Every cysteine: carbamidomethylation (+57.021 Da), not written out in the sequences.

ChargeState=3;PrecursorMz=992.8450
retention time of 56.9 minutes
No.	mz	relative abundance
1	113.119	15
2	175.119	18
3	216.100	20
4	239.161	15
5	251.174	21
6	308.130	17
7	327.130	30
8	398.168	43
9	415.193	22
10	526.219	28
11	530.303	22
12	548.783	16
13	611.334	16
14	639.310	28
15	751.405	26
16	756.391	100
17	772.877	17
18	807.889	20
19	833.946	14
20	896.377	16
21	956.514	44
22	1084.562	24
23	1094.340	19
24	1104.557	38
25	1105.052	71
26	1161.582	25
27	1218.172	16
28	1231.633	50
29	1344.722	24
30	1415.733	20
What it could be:
#1 QSQAQLLPLDSEHNAIFQSLPENIQR (90%)
PTMs: none
Calculated monoisotopic mass: 2975.5101 Da
Share of listed intensity explained: 79%
Fragment ions: 756.391 (y_6), 1105.052 (y_19^2+i), 1231.633 (y_10), 956.514 (y_8), 398.168 (b_4-NH3), 1104.557 (y_19^2), 327.130 (b_3-NH3), 526.219 (b_5-NH3), 639.310 (b_6-NH3), 751.405 (b_7-H2O), 1084.562 (y_9), 1344.722 (y_11), 415.193 (b_4), 530.303 (y_4), 1415.733 (y_25-H2O^2), 216.100 (b_2), 807.889 (b_15-H2O^2), 175.119 (y_1), 772.877 (b_14-NH3^2), 833.946 (y_14^2)

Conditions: Digestion enzyme: trypsin. MS/MS on Q Exactive, fragmentation by HCD.